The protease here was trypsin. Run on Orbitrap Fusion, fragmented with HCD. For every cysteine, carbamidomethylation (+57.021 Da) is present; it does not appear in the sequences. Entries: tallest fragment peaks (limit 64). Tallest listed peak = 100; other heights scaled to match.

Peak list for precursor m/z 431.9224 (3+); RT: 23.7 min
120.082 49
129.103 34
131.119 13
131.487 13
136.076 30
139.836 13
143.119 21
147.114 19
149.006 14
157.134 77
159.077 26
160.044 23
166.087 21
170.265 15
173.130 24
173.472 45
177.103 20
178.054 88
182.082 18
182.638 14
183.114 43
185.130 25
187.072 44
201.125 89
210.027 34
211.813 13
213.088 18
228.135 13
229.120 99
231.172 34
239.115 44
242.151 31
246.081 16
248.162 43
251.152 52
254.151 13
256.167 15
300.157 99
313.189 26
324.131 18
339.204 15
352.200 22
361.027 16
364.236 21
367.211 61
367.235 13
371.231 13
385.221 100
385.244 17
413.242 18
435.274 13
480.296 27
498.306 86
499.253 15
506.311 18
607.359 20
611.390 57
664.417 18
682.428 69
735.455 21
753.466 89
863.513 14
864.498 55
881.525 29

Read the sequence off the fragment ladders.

The neutral mass of the precursor (m/z 431.9224, 3+) is 1292.745 Da.

The y ladder begins at 19.018 (water plus a proton) and is read from the C-terminus:
y1 147.114: +128.096 = K
y2 248.162: +101.048 = T
y3 385.221: +137.059 = H
y4 498.306: +113.085 = L/I
y5 611.390: +113.084 = L/I
y6 682.428: +71.038 = A
y7 753.466: +71.038 = A
y8 881.525: +128.059 = Q
Final y -> MH+: 412.23 = a gap (residues unknown)

b series from the N-terminal end, starting value H+ (1.007):
b2 229.120: +228.113 = possibly D + L/I, or E + V, or M + P (order not shown)
b3 300.157: +71.037 = A
b4 413.242: +113.085 = L/I

So far the sequence reads {228.113}ALQAALLHTK, with masses in place of the unread parts. Mass does not tell L from I, so L stands for either.

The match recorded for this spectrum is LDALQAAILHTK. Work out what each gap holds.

LD accounts for the 228.113 gap (calc. 228.111).
Calculated mass 1292.745 Da; observed 1292.745 Da.

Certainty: near certain
Annotated peaks: y1-H2O (129.103) | y1 (147.114) | int(AL-CO) (157.134) | int(DA-CO) (159.077) | int(AL) (185.130) | int(DA) (187.072) | a2 (201.125) | b2 (229.120) | int(HT) (239.115) | int(LQ) (242.151) | y2 (248.162) | int(LH) (251.152) | int(AAI) (256.167) | b3 (300.157) | int(ALQ) (313.189) | int(LHT) (352.200) | int(ILH) (364.236) | y3-H2O (367.211) | y3 (385.221) | a4 (385.244) | b4 (413.242) | int(AILH) (435.274) | y4-H2O (480.296) | y4 (498.306) | y5 (611.390) | y6-H2O (664.417) | y6 (682.428) | y7-H2O (735.455) | y7 (753.466) | y8-H2O (863.513) | y8-NH3 (864.498) | y8 (881.525)